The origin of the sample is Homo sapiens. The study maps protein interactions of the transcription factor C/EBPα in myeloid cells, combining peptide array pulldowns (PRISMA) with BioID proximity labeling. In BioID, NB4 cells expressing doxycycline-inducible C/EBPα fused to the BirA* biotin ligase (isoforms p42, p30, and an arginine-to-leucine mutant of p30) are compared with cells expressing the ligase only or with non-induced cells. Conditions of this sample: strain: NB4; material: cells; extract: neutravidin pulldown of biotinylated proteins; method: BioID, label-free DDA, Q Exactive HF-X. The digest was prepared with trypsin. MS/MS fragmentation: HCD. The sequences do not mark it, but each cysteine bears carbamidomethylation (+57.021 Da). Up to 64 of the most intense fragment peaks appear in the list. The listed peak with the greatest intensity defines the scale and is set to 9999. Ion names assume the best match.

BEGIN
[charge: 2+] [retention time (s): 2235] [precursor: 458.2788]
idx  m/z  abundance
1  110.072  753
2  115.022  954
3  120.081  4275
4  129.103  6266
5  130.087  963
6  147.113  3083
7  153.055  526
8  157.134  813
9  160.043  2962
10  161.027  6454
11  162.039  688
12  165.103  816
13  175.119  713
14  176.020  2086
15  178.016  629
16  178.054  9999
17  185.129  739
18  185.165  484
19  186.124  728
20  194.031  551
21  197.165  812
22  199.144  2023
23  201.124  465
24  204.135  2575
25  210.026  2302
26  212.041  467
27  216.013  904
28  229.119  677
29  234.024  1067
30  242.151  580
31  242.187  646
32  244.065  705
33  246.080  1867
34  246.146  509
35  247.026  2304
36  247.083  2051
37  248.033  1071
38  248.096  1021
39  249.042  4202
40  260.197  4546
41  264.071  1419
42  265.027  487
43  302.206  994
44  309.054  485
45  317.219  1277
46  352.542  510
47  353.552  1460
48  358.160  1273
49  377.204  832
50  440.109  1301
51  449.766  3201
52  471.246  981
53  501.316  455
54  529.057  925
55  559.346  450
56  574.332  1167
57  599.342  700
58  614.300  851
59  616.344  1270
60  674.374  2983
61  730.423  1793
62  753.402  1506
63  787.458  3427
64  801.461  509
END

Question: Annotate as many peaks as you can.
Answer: y1-H2O+ = 129.103, y1-NH3+ = 130.087, y1+ = 147.113, y2-H2O+ = 186.124, y2+ = 204.135, b2+ = 242.187, y3+ = 317.219, parent-NH3++ = 449.766, y5+ = 559.346, b5+ = 599.342, y6+ = 674.374, y7+ = 787.458

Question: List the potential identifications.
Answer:
  KLDELLGK (99%)

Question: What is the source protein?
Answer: Small integral membrane protein 12 (SMIM12, Q96EX1), residues 57 to 64.

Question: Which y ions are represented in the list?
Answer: y1, y2, y3, y5, y6 and y7.

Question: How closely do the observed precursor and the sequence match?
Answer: The calculated m/z equals 458.2791; accordingly, the error equals -0.7 ppm.

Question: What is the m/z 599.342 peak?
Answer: m/z 599.342 is labelled b5+, which refers to the first 5 residues (KLDEL), charge 1+.